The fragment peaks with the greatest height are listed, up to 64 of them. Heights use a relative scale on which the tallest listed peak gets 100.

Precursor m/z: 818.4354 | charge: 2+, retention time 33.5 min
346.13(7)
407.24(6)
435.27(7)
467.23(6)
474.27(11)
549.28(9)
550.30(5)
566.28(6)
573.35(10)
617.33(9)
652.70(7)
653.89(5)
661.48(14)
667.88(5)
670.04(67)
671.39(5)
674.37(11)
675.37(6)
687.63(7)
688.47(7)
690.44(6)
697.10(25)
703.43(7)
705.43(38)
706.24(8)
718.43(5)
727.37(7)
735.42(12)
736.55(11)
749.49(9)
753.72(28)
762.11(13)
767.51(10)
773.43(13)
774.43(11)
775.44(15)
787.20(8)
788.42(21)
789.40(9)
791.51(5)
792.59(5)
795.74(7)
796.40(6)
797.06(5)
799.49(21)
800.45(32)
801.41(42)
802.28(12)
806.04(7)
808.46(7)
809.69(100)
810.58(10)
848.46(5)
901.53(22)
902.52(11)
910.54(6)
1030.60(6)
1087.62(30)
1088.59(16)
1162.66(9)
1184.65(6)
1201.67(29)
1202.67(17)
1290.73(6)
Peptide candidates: {"ILAHNGELNTVQGNR": "99%"}
Modified residues: none; Molecular formula: C68H114N24O23; Error: +4.5 ppm; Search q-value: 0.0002
Annotated peaks:
mz,ion
346.13,y(3) +GNR
474.27,y(4) +Q
573.35,y(5) +V
674.37,y(6) +T
788.42,y(7) +N
901.53,y(8) +L
1030.60,y(9) +E
1087.62,y(10) +G
1201.67,y(11) +N
670.04,y(12)++ +H
705.43,y(13)++ +A
762.11,y(14)++ +L
435.27,b(4)
549.28,b(5) +N
735.42,b(7) +GE
848.46,b(8) +L
1162.66,b(11) +NTV
1290.73,b(12) +Q
1184.65,y(11)-NH3
718.43,b(7)-NH3
407.24,a(4)
809.69,prec-H2O++
675.37,y(6) isotope
789.40,y(7) isotope
902.52,y(8) isotope
1088.59,y(10) isotope
1202.67,y(11) isotope

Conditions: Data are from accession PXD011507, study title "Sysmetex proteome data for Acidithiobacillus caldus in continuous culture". Taxon: Acidithiobacillus caldus. Sample conditions: strain: DSM 8584; genome: GCF_000175575.2; setting: axenic continuous culture, 38 °C; medium: Mackintosh basal salt medium with 5 mM potassium tetrathionate, pH 2.0. The peptides come from proteins digested with trypsin. How were the spectra acquired? On LTQ Orbitrap Elite, using CID. Fragments were measured at unit resolution, so match them within 0.5 m/z.